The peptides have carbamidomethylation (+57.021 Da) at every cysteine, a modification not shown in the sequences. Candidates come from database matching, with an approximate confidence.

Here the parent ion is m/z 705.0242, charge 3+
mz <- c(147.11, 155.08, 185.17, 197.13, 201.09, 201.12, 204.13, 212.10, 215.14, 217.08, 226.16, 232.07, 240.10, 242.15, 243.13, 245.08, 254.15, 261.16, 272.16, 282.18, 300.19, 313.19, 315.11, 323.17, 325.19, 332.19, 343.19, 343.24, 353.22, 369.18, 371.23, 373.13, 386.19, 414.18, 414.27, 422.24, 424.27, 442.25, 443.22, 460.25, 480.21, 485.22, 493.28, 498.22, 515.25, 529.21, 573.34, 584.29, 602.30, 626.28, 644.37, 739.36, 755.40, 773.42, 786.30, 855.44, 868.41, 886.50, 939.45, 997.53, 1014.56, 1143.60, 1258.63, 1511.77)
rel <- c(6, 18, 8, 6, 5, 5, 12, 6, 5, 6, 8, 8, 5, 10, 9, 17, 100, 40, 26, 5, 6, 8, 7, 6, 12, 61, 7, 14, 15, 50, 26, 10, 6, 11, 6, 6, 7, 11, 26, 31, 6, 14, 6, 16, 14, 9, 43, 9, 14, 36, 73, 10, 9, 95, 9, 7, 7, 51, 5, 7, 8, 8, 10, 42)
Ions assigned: 147.11 -> y1, 155.08 -> internal-PG, 201.09 -> internal-EA, 201.12 -> internal-SL, 204.13 -> y2, 215.14 -> internal-LE-CO, 217.08 -> internal-DE-CO, 232.07 -> internal-AC, 242.15 -> internal-QL, 243.13 -> internal-LE, 245.08 -> internal-DE, 254.15 -> b3-H2O, 261.16 -> y3, 272.16 -> b3, 282.18 -> internal-SLV-H2O, 300.19 -> internal-SLV, 313.19 -> internal-ALQ, 315.11 -> internal-CPG, 332.19 -> y4, 343.24 -> a4, 353.22 -> b4-H2O, 369.18 -> internal-PGVD, 371.23 -> b4, 373.13 -> internal-DEQ, 414.18 -> internal-CPGV, 443.22 -> y5-NH3, 460.25 -> y5, 498.22 -> internal-PGVDE, 573.34 -> y6, 584.29 -> b6-H2O, 602.30 -> b6, 626.28 -> internal-PGVDEQ, 644.37 -> y7, 755.40 -> y8-H2O, 773.42 -> y8, 855.44 -> b9, 886.50 -> y9, 997.53 -> y10-NH3, 1014.56 -> y10, 1143.60 -> y11, 1258.63 -> y12, 1511.77 -> y15
Proposed peptides: {"ASLVACPGVDEQLEALQAGGK": "firm, 99%"}
PTMs: only the fixed ones | Formula: C89H149N25O32S | Calculated mass: 2112.0521 Da | Explained intensity: 85% | Bond coverage: 15 of 20 | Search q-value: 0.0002 | Protein match: HAD-superfamily hydrolase (BJF96_g6066, A0A2J8D7C1) | Residues: 94-114 | Taxon: Verticillium dahliae | Neutral mass: 2112.051 Da

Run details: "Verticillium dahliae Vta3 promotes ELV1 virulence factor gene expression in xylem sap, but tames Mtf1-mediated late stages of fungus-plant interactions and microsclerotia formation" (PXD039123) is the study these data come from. The material is from Verticillium dahliae JR2. Sample conditions: strain: JR2; material: mycelium; medium: potato dextrose medium; time: 5 days growth; extract: GFP-Trap pull-down eluate. Proteins were cut into peptides with trypsin. Acquisition instrument: Q Exactive HF. Charge deconvolution was applied to those fragments whose charge was readable.